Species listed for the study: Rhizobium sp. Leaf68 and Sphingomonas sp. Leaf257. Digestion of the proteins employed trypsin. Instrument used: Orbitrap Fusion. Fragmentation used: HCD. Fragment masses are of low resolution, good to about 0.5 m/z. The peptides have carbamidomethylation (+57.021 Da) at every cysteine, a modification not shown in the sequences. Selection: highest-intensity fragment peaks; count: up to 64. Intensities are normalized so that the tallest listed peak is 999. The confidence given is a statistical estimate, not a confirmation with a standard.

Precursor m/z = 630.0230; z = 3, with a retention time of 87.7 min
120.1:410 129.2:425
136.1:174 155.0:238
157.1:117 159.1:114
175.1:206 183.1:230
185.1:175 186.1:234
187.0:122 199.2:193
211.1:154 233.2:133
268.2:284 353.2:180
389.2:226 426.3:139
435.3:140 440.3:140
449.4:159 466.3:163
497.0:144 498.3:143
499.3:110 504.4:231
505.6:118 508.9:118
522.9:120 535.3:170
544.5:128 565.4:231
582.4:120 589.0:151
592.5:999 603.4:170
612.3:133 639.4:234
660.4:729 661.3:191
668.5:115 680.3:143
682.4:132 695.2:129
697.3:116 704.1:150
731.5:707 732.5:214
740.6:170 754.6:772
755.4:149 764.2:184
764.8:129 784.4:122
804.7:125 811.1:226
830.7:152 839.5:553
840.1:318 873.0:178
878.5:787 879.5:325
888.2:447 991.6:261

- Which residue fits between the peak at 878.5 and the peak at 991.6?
  Here the gap is 113.1, a match for leucine or isoleucine (L/I) with its residue mass of 113.1.

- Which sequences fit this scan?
  LPGITETGKIFAGVDLTR
Assignment confidence: 0.99

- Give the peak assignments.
  immonium F at 120.1 | y1-H2O at 157.1 | y1 at 175.1 | a2 at 183.1 | b2 at 211.1 | b3 at 268.2 | a4 at 353.2 | y3 at 389.2 | b9^2 at 449.4 | y4 at 504.4 | y11^2 at 589.0 | y17^3 at 592.5 | y5 at 603.4 | y12^2 at 639.4 | y6 at 660.4 | y6 isotope at 661.3 | y13^2 at 704.1 | y7 at 731.5 | y7 isotope at 732.5 | y14^2 at 754.6 | y15^2 at 811.1 | y16^2 at 839.5 | y8 at 878.5 | y8 isotope at 879.5 | y17^2 at 888.2 | y9 at 991.6

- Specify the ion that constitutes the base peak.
  The ion at m/z 592.5 is y17^3, corresponding to the last 17 residues (PGITETGKIFAGVDLTR), charge 3+.

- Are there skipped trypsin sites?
  n = 1; after K9.

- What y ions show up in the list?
  y1, y3, y4, y5, y6, y7, y8, y9, y11, y12, y13, y14, y15, y16 and y17.